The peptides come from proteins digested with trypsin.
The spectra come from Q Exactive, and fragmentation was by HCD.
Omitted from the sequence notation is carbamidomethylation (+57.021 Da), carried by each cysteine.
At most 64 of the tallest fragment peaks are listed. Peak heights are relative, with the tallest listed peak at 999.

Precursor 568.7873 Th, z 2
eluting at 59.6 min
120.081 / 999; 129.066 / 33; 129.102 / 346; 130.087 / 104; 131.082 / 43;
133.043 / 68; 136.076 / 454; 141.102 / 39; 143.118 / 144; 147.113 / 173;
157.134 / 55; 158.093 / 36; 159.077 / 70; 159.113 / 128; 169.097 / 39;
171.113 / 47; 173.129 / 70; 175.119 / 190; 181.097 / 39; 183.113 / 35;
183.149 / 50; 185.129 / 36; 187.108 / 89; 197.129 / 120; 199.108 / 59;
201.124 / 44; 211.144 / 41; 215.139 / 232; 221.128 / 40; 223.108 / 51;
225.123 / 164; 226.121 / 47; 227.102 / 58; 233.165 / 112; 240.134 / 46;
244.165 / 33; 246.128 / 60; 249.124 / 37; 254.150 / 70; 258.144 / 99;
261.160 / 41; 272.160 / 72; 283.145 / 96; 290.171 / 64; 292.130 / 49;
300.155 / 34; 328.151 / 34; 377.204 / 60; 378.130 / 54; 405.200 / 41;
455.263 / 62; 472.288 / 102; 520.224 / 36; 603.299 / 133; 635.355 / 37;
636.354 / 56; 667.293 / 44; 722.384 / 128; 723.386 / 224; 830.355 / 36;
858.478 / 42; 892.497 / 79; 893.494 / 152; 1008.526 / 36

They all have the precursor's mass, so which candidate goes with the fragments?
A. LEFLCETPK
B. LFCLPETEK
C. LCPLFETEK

Result: B, LFCLPETEK. Matched b and y fragment ions: 2 for A, 4 for B and 2 for C.

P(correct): 0.95
Fragment ions: 120.081 (immonium F) | 129.102 (y1-H2O) | 130.087 (y1-NH3) | 133.043 (immonium C(cam)) | 147.113 (y1) | 233.165 (a2) | 258.144 (y2-H2O) | 261.160 (b2) | 328.151 (int. PET) | 377.204 (y3) | 603.299 (y5)